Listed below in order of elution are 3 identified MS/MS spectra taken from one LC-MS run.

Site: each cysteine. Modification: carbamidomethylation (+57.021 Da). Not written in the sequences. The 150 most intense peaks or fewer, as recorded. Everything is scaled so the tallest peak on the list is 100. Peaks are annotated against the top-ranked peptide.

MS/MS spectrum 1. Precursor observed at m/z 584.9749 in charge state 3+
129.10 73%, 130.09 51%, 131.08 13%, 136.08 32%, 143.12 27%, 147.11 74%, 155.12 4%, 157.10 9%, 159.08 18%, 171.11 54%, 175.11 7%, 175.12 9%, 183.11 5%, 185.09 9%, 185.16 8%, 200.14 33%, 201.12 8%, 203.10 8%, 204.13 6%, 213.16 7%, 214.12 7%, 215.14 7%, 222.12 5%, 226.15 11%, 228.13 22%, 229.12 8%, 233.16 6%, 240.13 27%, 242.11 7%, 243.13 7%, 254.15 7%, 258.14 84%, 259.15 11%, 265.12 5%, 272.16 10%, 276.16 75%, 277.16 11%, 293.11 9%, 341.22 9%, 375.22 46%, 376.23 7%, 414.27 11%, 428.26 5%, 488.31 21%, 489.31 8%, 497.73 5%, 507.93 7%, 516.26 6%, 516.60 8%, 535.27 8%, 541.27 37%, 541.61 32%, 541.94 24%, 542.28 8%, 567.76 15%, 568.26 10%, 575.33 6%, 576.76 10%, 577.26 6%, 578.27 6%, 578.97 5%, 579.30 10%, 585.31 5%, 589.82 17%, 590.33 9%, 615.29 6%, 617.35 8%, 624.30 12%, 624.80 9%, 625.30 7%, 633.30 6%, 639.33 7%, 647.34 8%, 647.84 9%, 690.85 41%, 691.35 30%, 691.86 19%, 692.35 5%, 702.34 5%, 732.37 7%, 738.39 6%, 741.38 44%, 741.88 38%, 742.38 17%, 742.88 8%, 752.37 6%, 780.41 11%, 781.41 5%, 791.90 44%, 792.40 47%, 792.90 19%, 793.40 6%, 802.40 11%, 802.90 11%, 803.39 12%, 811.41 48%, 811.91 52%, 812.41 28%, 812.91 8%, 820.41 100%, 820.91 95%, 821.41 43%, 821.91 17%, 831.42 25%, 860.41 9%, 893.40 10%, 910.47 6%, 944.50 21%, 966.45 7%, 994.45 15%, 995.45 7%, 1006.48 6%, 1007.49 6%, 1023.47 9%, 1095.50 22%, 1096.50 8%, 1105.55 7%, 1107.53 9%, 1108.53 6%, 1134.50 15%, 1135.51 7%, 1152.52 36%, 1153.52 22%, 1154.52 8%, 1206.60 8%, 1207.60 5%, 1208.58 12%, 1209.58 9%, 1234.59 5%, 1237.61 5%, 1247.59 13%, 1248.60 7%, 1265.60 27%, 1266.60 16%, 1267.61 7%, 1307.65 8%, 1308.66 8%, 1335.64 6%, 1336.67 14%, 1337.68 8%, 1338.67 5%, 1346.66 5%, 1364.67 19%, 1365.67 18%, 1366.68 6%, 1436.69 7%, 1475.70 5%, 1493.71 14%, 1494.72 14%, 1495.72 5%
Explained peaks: y1 +K at 147.11, y2 +E at 276.16, y3 +V at 375.22, y4 +I at 488.31, y5 +E at 617.35, y6 +Y at 780.41, y9++ +RIE at 589.82, y10++ +D at 647.34, y11++ +S at 690.85, y12++ +T at 741.38, y13++ +T at 791.90, y14++ +G at 820.41, b2 +LG at 171.11, b3 +T at 272.16, b11 at 1265.60, b11++ at 633.30, y1-H2O at 129.10, y1-NH3 at 130.09, y2-H2O at 258.14, y12-H2O++ at 732.37, y14-H2O++ at 811.41, b3-H2O at 254.15, b11-H2O at 1247.59, b11-H2O++ at 624.30, a2 at 143.12, a11 at 1237.61, parent-H2O+++ at 578.97, internal GT-CO at 131.08, internal GT at 159.08, internal TT-CO at 175.11, internal TT-H2O at 185.09, internal IV-CO at 185.16, internal VE-CO at 201.12, internal TT at 203.10, internal IV at 213.16, internal IE-CO at 215.14, internal VE at 229.12, internal IE at 243.13, internal EY-CO at 265.12, internal EY at 293.11, imm. Y at 136.08, y2-H2O iso1 at 259.15, y2 iso1 at 277.16, y3 iso1 at 376.23, y4 iso1 at 489.31, y9++ iso1 at 590.33, b11-H2O++ iso1 at 624.80, b11-H2O++ iso2 at 625.30, y10++ iso1 at 647.84, y11++ iso1 at 691.35, y11++ iso2 at 691.86, y11++ iso3 at 692.35, y12++ iso1 at 741.88, y12++ iso2 at 742.38, y12++ iso3 at 742.88, y6 iso1 at 781.41, y13++ iso1 at 792.40, y13++ iso2 at 792.90, y13++ iso3 at 793.40, y14-H2O++ iso1 at 811.91, y14-H2O++ iso2 at 812.41, y14-H2O++ iso3 at 812.91, y14++ iso1 at 820.91, y14++ iso2 at 821.41, y14++ iso3 at 821.91, b11-H2O iso1 at 1248.60, b11 iso1 at 1266.60, b11 iso2 at 1267.61
Sequence: LGTTSDRIEYEIVEK
P(correct): 0.99
PTMs: none | From protein: RNA-binding protein KhpB (khpB, C7GCL1) | Neutral mass: 1751.903 Da | Order taken from the database: R7-E9

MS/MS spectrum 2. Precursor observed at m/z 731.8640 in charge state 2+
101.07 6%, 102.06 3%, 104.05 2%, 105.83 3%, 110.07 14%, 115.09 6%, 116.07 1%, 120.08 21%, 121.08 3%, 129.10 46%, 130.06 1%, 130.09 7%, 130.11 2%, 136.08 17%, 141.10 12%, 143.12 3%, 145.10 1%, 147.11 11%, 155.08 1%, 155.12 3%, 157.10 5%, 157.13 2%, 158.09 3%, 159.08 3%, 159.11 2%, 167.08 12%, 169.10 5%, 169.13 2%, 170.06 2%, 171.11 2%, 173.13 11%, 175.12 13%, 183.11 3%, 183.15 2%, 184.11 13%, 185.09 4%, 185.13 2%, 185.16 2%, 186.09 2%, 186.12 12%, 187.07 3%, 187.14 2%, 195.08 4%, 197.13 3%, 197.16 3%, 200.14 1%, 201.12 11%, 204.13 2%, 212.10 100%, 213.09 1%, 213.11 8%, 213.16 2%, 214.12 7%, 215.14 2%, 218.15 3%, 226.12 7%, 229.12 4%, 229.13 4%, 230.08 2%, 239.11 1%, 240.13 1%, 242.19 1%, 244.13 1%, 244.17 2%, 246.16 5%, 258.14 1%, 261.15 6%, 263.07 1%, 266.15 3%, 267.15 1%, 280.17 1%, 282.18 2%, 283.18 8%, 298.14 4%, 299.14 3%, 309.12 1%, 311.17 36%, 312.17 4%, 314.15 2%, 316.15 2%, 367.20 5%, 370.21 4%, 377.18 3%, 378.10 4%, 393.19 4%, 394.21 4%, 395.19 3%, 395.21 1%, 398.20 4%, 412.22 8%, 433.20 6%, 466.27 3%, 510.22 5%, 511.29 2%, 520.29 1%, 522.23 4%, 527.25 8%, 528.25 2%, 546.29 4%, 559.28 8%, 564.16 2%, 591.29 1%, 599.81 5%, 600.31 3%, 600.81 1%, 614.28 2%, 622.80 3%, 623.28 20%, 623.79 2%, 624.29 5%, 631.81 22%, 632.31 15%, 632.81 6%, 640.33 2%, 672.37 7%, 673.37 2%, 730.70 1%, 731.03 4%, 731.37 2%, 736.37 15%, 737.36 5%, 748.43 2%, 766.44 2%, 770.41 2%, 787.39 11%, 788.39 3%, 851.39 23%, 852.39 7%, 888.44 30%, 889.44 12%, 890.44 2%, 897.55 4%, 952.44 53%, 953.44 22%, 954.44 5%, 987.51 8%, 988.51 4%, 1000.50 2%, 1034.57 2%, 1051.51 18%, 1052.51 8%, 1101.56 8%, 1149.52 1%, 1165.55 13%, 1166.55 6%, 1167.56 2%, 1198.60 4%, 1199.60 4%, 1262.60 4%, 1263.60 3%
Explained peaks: y1 +R at 175.12, y2 +A at 246.16, y3 +M[Oxidation] at 393.19, y4 +E at 522.23, y5 +T at 623.28, y6 +I at 736.37, y7 +D at 851.39, y8 +T at 952.44, y9 +V at 1051.51, y10 +N at 1165.55, y11 +P at 1262.60, y11++ at 631.81, b2 +LS at 201.12, b4 +PN at 412.22, b5 +V at 511.29, y1-NH3 at 158.09, y2-NH3 at 229.13, y5-CH4SO at 559.28, y6-CH4SO at 672.37, y8-CH4SO at 888.44, y9-CH4SO at 987.51, y11-CH4SO at 1198.60, y11-CH4SO++ at 599.81, y11-H2O++ at 622.80, b2-H2O at 183.11, b3-H2O at 280.17, b4-H2O at 394.21, b4-NH3 at 395.19, a2 at 173.13, internal VTD-H2O at 298.14, internal SPN at 299.14, internal PNV at 311.17, internal VTD at 316.15, internal SPNV at 398.20, internal PNVTD at 527.25, internal PNVTDI at 640.33, imm. E at 102.06, imm. M at 104.05, internal PNV iso1 at 312.17, b4-H2O iso1 at 395.21, internal PNVTD iso1 at 528.25, y11-CH4SO++ iso1 at 600.31, y11-CH4SO++ iso2 at 600.81, y5 iso1 at 624.29, y11++ iso1 at 632.31, y11++ iso2 at 632.81, y6-CH4SO iso1 at 673.37, y6 iso1 at 737.36, y7 iso1 at 852.39, y8-CH4SO iso1 at 889.44, y8-CH4SO iso2 at 890.44, y8 iso1 at 953.44, y8 iso2 at 954.44, y9-CH4SO iso1 at 988.51, y9 iso1 at 1052.51, y10 iso1 at 1166.55, y10 iso2 at 1167.56, y11-CH4SO iso1 at 1199.60, y11 iso1 at 1263.60
Sequence: LSPNVTDITEM[Oxidation]AR
P(correct): 0.99
PTMs: oxidation on M11 | From protein: Dihydroorotate dehydrogenase (pyrD, C7G705) | Neutral mass: 1461.713 Da | Order taken from the database: L1-S2

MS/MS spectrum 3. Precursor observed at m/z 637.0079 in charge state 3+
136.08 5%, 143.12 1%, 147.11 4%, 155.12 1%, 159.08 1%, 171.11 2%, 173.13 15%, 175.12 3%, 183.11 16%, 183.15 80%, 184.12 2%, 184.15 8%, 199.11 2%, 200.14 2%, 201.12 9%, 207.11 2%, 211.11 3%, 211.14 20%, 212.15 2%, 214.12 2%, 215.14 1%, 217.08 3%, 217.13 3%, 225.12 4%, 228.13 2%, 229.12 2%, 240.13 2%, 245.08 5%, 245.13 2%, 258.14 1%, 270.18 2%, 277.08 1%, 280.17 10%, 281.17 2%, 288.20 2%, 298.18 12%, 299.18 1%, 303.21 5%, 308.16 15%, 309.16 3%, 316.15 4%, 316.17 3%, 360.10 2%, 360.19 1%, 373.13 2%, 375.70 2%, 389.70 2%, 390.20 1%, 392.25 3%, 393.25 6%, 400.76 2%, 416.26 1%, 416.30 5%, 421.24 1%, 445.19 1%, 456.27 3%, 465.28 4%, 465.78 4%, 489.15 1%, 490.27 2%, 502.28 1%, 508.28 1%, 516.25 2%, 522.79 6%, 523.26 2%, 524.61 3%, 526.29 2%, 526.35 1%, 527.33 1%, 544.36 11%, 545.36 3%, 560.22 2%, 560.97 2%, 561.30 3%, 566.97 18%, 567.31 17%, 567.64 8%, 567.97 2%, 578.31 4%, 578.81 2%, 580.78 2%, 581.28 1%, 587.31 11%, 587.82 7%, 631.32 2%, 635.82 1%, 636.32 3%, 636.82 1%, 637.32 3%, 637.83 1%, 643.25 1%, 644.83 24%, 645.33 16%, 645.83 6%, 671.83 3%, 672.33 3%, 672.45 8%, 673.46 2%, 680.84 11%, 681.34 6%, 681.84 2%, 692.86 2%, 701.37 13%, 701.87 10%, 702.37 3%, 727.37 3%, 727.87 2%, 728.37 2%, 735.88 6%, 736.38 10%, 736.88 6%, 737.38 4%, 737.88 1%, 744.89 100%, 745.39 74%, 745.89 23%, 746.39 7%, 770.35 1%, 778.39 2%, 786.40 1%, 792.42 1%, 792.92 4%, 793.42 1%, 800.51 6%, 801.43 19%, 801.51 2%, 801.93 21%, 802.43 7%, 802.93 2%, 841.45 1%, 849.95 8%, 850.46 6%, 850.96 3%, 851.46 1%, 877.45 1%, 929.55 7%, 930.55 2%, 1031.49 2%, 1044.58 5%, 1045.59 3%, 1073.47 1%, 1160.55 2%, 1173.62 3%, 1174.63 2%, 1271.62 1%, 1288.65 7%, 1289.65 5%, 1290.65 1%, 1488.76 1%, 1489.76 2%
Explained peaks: y1 +K at 147.11, y2 +R at 303.21, y3 +L at 416.30, y4 +Q at 544.36, y5 +K at 672.45, y6 +Q at 800.51, y6++ at 400.76, y7 +E at 929.55, y7++ at 465.28, y8 +D at 1044.58, y8++ at 522.79, y9 +E at 1173.62, y9++ at 587.31, y10 +D at 1288.65, y10++ at 644.83, y11++ +L at 701.37, y12 +S at 1488.76, y12++ at 744.89, y13++ +I at 801.43, y14++ +P at 849.95, y14+++ at 566.97, b2 +[Gln->pyro-Glu]-QV at 211.11, b3 +P at 308.16, b4 +I at 421.24, b5 +S at 508.28, y3-NH3++ at 200.14, y4-H2O at 526.35, y4-NH3 at 527.33, y6-NH3++ at 392.25, y7-H2O++ at 456.27, y9-H2O++ at 578.31, y10-NH3 at 1271.62, y11-NH3++ at 692.86, y12-H2O++ at 735.88, y13-H2O++ at 792.42, y13-NH3++ at 792.92, y14-NH3++ at 841.45, b5-H2O at 490.27, a2 at 183.11, a3 at 280.17, a4 at 393.25, internal IS-CO at 173.13, internal PI-CO at 183.15, internal IS at 201.12, internal PI at 211.14, internal DE-CO at 217.08, internal LD at 229.12, internal DE at 245.08, internal PIS at 298.18, internal SLD at 316.15, internal DED at 360.10, internal DEQ at 373.13, internal SLDE at 445.19, internal DEDE at 489.15, internal PISLD at 526.29, a2 iso1 at 184.12, internal PI-CO iso1 at 184.15, internal PI iso1 at 212.15, a3 iso1 at 281.17, internal PIS iso1 at 299.18, b3 iso1 at 309.16, y7++ iso1 at 465.78, y4 iso1 at 545.36, y14+++ iso1 at 567.31, y14+++ iso2 at 567.64, y14+++ iso3 at 567.97, y9-H2O++ iso1 at 578.81, y9++ iso1 at 587.82, y10++ iso1 at 645.33, y10++ iso2 at 645.83, y5 iso1 at 673.46, y11++ iso1 at 701.87, y11++ iso2 at 702.37, y12-H2O++ iso1 at 736.38, y12-H2O++ iso2 at 736.88, y12-H2O++ iso3 at 737.38, y12++ iso1 at 745.39, y12++ iso2 at 745.89, y12++ iso3 at 746.39, y13-NH3++ iso1 at 793.42, y6 iso1 at 801.51, y13++ iso1 at 801.93, y13++ iso2 at 802.43, y13++ iso3 at 802.93, y14++ iso1 at 850.46, y14++ iso2 at 850.96, y14++ iso3 at 851.46, y7 iso1 at 930.55, y8 iso1 at 1045.59, y9 iso1 at 1174.63, y10 iso1 at 1289.65, y10 iso2 at 1290.65, y12 iso1 at 1489.76
Sequence: [Gln->pyro-Glu]-QVPISLDEDEQKQLRK
P(correct): 0.99
PTMs: cyclisation to pyroglutamate on the N-terminus | Neutral mass: 1908.002 Da | Order taken from the database: Q1-V2

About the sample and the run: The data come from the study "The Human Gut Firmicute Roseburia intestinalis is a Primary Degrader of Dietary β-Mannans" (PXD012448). Taxonomy: Roseburia intestinalis L1-82. Conditions of this sample: strain: L1-82; genome: PRJNA30005; medium: YCFA with 0.5% glucose; time: mid-exponential phase. Cleavage enzyme: trypsin. The measurements used Q Exactive as the mass spectrometer and HCD for fragmentation.